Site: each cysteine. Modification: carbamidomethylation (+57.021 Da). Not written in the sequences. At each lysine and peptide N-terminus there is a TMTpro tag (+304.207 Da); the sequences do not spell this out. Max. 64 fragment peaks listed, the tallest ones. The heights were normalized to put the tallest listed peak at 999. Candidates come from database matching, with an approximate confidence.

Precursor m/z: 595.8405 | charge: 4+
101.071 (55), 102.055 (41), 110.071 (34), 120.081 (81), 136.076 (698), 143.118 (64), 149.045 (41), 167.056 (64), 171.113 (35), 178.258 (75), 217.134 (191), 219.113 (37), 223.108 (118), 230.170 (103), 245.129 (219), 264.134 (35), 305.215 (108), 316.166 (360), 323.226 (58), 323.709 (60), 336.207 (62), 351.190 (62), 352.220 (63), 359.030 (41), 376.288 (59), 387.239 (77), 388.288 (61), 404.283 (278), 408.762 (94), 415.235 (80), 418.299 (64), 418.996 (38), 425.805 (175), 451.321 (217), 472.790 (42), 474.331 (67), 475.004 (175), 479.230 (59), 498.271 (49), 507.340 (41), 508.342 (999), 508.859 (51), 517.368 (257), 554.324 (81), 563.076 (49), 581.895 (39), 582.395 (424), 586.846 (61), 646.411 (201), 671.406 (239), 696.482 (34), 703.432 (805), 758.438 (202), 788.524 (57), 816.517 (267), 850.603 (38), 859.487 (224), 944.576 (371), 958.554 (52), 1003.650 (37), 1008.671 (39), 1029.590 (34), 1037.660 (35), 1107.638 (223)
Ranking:
  VLEGLQYPFAVTSYGK (prob. 99%)
Molecular formula: C100[13C]14H176N20[15N]4O30; Monoisotopic mass: 2379.3335 Da; Intensity explained: 72%; Cleavages seen: 14 of 15; Protein: Nidogen-1 (Nid1, P10493); Protein positions: 1144-1159; Taxon: Mus musculus; Order not shown by the fragments: P8-F9
Peak labels:
101.071 55 imm. Q
102.055 41 imm. E
110.071 34 ?
120.081 81 imm. F
136.076 698 imm. Y
143.118 64 internal-GL-CO
149.045 41 ?
167.056 64 ?
171.113 35 internal-GL
178.258 75 ?
217.134 191 internal-PF-CO
219.113 37 internal-FA
223.108 118 ?
230.170 103 ?
245.129 219 internal-PF
264.134 35 ?
305.215 108 tag ion
316.166 360 internal-PFA
323.226 58 ?
323.709 60 ?
336.207 62 y(3)++
351.190 62 ?
352.220 63 ?
359.030 41 ?
376.288 59 a(1)+
387.239 77 ?
388.288 61 ?
404.283 278 b(1)+
408.762 94 ?
415.235 80 internal-PFAV
418.299 64 ?
418.996 38 ?
425.805 175 ?
451.321 217 y(1)+
472.790 42 ?
474.331 67 ?
475.004 175 ?
479.230 59 internal-YPFA
498.271 49 ?
507.340 41 ?
508.342 999 y(2)+
508.859 51 ?
517.368 257 b(2)+
554.324 81 ?
563.076 49 ?
581.895 39 ?
582.395 424 ?
586.846 61 ?
646.411 201 b(3)+
671.406 239 y(3)+
696.482 34 ?
703.432 805 b(4)+
758.438 202 y(4)+
788.524 57 a(5)+
816.517 267 b(5)+
850.603 38 ?
859.487 224 y(5)+
944.576 371 b(6)+
958.554 52 y(6)+
1003.650 37 ?
1008.671 39 ?
1029.590 34 y(7)+
1037.660 35 ?
1107.638 223 b(7)+

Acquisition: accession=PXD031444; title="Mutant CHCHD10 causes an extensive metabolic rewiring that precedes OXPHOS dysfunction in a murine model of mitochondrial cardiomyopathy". Sample species: Mus musculus. Experimental condition: material: heart. Protein digestion was performed with trypsin. These are HCD spectra acquired on Orbitrap Fusion Lumos.